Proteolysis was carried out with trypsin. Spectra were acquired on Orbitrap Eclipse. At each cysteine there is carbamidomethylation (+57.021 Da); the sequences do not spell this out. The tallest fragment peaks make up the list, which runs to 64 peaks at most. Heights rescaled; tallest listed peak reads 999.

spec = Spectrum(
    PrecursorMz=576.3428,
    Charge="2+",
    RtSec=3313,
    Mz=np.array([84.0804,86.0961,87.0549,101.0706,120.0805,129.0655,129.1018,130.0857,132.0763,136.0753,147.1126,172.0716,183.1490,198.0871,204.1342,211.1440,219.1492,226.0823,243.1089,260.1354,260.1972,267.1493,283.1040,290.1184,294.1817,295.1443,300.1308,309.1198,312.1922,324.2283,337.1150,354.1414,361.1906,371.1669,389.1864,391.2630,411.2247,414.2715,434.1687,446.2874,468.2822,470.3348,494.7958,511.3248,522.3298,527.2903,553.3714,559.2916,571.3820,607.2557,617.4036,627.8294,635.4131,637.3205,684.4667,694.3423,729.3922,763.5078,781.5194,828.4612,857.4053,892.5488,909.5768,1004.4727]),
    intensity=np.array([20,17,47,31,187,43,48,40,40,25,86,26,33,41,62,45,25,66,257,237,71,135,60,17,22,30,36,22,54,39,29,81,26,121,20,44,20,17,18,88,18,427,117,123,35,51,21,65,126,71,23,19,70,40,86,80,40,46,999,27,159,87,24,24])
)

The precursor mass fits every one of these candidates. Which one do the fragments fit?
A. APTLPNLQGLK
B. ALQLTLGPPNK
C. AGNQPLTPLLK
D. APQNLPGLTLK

(C)

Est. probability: 0.99
Peak annotations: K-NH3 immonium (84.0804), L/I immonium (86.0961), N immonium (87.0549), a(2) (101.0706), b(2) (129.0655), y(1)-H2O (129.1018), y(1)-NH3 (130.0857), y(1) (147.1126), internal-GN (172.0716), internal-PL-CO (183.1490), internal-PL (211.1440), b(3)-NH3 (226.0823), b(3) (243.1089), y(2) (260.1972), internal-PLT-H2O (294.1817), internal-GNQ (300.1308), internal-PLT (312.1922), internal-PLL (324.2283), b(4)-NH3 (354.1414), b(4) (371.1669), y(7) 2+ (391.2630), y(8)-H2O 2+ (446.2874), y(4) (470.3348), internal-PLTPL (522.3298), y(5)-H2O (553.3714), y(5) (571.3820), internal-PLTPLL (635.4131), y(6) (684.4667), y(7)-H2O (763.5078), y(7) (781.5194), y(8)-NH3 (892.5488), y(8) (909.5768)
Likely also present: FFYGPETYK/2 at m/z 576.27, with b(2) (295.1443), y(3) (411.2247), y(5) (637.3205), y(6) (694.3423), y(7) (857.4053), y(8) (1004.4727)